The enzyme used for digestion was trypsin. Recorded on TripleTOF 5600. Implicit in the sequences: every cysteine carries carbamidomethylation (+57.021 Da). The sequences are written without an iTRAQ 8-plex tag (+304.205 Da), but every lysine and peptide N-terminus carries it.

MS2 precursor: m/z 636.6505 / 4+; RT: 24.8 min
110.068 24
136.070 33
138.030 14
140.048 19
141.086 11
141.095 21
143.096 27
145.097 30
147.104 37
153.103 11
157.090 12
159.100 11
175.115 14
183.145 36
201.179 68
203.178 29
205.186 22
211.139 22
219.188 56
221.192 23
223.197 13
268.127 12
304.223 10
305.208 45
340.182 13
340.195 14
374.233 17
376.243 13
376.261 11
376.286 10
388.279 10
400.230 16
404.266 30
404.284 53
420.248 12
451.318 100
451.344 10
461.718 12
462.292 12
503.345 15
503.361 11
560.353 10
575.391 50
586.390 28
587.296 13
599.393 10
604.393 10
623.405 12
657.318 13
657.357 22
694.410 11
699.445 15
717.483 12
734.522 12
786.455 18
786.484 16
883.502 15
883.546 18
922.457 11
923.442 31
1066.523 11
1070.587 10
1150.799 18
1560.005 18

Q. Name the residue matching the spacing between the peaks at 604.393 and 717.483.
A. The difference is 113.090, which corresponds to leucine or isoleucine (L/I), residue mass 113.084.

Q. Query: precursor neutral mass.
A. The m/z less the proton mass (1.00728), all multiplied by 4, is 2542.573 Da.

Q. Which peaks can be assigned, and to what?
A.
y1: 451.318
b1: 404.284
b5++: 575.391
b3-H2O: 586.390
y4: 786.455
b9: 1560.005
y3: 699.445
b2: 503.345
y5: 883.502
b4: 717.483
a1: 376.286
b3: 604.393

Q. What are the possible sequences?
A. VVTLKPIEATPSTFK [secure, 99%]

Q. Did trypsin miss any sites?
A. Missed cleavages: none.

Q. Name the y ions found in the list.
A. y1, y3, y4 and y5.